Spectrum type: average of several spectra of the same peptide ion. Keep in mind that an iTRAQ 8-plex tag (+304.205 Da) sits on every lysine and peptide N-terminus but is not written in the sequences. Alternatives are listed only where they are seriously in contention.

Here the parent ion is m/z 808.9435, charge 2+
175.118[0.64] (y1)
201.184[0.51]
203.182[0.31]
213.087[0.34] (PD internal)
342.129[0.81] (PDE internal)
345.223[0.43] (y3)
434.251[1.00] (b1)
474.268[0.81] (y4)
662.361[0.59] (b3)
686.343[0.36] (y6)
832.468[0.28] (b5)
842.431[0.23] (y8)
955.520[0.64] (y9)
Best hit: EIDIGVPDEIGR (high)
Backbone bonds with an ion: 8 of 11

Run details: This one is from Arabidopsis thaliana. These are HCD spectra.